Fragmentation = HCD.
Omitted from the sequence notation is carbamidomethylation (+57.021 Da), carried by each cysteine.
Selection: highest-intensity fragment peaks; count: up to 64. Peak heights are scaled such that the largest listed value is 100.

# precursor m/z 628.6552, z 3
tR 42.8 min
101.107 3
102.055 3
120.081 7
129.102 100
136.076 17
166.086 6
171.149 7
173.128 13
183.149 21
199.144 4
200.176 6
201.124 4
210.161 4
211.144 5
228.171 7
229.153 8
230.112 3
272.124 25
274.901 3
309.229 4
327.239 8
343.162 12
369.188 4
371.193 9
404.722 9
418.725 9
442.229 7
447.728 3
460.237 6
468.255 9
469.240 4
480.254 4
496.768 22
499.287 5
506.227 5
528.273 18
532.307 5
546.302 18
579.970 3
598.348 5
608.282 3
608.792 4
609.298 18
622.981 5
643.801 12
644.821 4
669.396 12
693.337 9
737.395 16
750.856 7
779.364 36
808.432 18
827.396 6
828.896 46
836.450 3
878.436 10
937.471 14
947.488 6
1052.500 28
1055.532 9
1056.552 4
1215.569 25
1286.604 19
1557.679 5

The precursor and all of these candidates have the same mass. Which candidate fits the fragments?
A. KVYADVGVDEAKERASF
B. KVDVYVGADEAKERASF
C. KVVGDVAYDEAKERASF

(C)

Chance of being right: 0.99
What each peak is:
101.107 a1
102.055 immonium E
120.081 immonium F
136.076 immonium Y
166.086 y1
171.149 internal-VV-28
199.144 internal-VV
200.176 a2
210.161 b2-18
211.144 b2-17
228.171 b2
272.124 internal-VGD
309.229 b3-18
327.239 b3
343.162 internal-GDVA
371.193 internal-VVGD
404.722 y7^2
460.237 y8-18^2
469.240 y8^2
480.254 y4
499.287 b5
598.348 b6
608.282 y10^2
609.298 y5
622.981 parent-17^3
643.801 y11^2
669.396 b7
693.337 y12^2
737.395 y6
750.856 y13^2
779.364 y14^2
808.432 y7
828.896 y15^2
878.436 y16^2
937.471 y8
947.488 b9
1052.500 y9
1215.569 y10
1286.604 y11